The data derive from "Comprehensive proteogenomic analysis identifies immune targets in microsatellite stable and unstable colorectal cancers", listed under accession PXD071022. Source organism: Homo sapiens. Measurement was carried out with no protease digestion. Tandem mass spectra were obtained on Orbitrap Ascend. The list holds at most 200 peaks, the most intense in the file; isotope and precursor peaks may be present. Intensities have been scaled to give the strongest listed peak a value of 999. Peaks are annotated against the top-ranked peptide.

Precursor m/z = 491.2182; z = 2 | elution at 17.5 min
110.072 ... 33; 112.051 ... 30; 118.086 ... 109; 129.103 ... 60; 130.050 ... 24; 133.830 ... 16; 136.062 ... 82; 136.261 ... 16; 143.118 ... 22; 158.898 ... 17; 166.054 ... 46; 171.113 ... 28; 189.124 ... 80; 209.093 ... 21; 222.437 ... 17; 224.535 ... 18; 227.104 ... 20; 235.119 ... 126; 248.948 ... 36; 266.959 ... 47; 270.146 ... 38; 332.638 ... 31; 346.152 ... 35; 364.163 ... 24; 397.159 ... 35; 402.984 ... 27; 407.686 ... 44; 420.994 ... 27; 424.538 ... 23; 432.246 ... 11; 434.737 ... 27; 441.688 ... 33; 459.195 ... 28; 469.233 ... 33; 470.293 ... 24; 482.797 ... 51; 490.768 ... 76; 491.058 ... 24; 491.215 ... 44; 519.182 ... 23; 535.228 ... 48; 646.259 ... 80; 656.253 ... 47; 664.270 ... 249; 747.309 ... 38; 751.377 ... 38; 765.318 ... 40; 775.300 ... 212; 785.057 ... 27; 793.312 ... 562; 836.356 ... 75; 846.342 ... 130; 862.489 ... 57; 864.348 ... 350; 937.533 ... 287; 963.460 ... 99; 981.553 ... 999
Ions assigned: 118.09 is y1 | 189.12 is y2 | 747.31 is y7 | 235.12 is b2 | 364.16 is b3 | 535.23 is b5 | 664.27 is b6 | 332.64 is b6(2+) | 793.31 is b7 | 397.16 is b7(2+) | 864.35 is b8 | 171.11 is y2-H2O | 346.15 is b3-H2O | 646.26 is b6-H2O | 775.30 is b7-H2O | 846.34 is b8-H2O | 765.32 is a7 | 836.36 is a8 | 491.22 is precursor(2+) | 209.09 is internal-PE-H2O | 227.10 is internal-PE | 656.25 is internal-PENGEE | 110.07 is Imm-H
Rank 1: HPENGEEAV
ID confidence: 99%
PTMs: none
Elemental formula: C40H60N12O17
Precursor mass error: +1.9 ppm
Share of listed intensity explained: 50%
Backbone bonds with an ion: 6 of 8
Measured neutral mass: 980.422 Da
Stretches of unproven order: H1-P2, N4-G5